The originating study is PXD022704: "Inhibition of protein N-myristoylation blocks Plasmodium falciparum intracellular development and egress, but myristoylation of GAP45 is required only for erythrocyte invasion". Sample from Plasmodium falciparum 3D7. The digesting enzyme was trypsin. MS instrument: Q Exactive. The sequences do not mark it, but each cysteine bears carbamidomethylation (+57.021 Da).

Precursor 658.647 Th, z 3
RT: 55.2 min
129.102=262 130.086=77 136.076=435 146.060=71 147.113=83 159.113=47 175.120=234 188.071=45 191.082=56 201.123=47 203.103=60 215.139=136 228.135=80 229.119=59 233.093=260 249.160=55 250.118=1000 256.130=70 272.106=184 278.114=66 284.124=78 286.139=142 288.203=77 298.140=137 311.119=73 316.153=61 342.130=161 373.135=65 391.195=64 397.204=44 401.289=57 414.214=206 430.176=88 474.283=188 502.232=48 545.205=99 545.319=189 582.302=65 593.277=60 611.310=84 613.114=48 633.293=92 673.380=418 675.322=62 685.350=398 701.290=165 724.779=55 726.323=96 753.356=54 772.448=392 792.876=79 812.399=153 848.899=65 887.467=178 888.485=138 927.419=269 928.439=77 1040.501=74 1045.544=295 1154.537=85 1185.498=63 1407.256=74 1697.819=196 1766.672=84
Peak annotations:
m/z 129.10: y1-H2O+
m/z 130.09: y1-NH3+
m/z 136.08: imm(Y)
m/z 147.11: y1+
m/z 250.12: a2+
m/z 278.11: b2+
m/z 391.20: b3+
m/z 582.30: y4+
m/z 633.29: y10-NH3++
m/z 812.40: y6+
m/z 848.90: y14++
m/z 927.42: y7+
m/z 1040.50: y8+
m/z 1154.54: y9+
Best candidate: NYLDSVQNLDTECFKK
How sure: 99%
Modified residues: only the fixed ones
Formula: C85H132N22O30S
Explained intensity: 31%
Bonds covered: 8 of 15
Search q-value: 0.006
Source protein: High molecular weight rhoptry protein 3 (RhopH3, Q8I395)
Protein positions: 324-339